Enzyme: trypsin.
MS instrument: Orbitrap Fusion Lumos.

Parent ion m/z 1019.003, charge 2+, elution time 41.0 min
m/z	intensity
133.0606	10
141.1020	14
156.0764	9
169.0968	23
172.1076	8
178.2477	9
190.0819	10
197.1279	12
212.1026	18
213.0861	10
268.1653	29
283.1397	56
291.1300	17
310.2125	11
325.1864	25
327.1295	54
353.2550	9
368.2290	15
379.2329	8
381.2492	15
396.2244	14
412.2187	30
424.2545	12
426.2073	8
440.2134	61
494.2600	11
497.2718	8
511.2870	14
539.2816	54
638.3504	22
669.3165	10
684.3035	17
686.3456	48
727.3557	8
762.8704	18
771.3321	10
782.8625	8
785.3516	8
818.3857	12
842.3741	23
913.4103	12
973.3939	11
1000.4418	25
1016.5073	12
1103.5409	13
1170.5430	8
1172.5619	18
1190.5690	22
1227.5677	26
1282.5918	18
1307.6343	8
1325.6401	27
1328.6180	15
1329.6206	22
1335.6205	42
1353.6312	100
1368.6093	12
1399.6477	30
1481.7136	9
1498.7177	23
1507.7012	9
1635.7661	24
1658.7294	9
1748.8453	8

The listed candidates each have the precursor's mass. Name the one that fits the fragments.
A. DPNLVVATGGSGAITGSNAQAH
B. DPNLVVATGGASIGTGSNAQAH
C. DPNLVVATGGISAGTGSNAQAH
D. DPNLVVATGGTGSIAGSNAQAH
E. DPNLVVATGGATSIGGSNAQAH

DPNLVVATGGISAGTGSNAQAH, choice C. b and y ions matched in the spectrum: 14 for A, 15 for B, 17 for C, 13 for D and 13 for E.

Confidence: 99%
Peak annotations: 156.0764 -> y1, 213.0861 -> b2, 325.1864 -> internal-PNL, 327.1295 -> b3, 412.2187 -> a4, 424.2545 -> internal-PNLV, 426.2073 -> y4, 440.2134 -> b4, 511.2870 -> a5, 539.2816 -> b5, 638.3504 -> b6, 684.3035 -> y7, 785.3516 -> y8, 842.3741 -> y9, 913.4103 -> y10, 1000.4418 -> y11, 1170.5430 -> y13, 1227.5677 -> y14, 1328.6180 -> y15, 1329.6206 -> y15 isotope, 1399.6477 -> y16, 1498.7177 -> y17